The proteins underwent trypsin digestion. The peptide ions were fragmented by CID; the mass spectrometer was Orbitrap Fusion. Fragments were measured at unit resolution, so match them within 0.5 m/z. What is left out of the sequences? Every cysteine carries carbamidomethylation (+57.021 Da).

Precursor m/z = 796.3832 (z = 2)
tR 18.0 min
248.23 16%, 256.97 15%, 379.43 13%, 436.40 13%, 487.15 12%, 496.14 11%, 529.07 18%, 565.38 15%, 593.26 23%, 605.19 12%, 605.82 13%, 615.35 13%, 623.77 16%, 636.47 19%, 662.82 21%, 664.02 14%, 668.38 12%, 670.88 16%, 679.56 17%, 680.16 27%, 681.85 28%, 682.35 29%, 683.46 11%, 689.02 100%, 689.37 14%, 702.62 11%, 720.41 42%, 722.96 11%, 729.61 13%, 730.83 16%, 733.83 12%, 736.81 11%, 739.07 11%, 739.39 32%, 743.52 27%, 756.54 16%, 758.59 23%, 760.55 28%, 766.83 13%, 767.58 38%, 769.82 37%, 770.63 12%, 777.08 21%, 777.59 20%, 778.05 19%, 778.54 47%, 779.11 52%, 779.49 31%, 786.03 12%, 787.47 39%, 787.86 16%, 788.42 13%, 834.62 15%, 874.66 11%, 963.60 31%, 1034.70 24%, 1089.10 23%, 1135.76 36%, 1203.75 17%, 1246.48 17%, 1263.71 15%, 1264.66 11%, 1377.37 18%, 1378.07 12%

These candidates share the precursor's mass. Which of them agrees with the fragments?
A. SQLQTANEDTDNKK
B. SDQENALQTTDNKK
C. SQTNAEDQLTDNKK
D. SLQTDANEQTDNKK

The peptide is SQLQTANEDTDNKK (A). Tally of matched b and y ions: 10 for A, 5 for B, 5 for C and 6 for D.

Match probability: 99%
Peak annotations: y6 = 720.41 | y8 +NE = 963.60 | y9 +A = 1034.70 | y10 +T = 1135.76 | y11 +Q = 1263.71 | y12^2+ +L = 689.02 | b7 = 743.52 | b11 = 1203.75 | parent-18^2+ = 787.47 | y11 isotope = 1264.66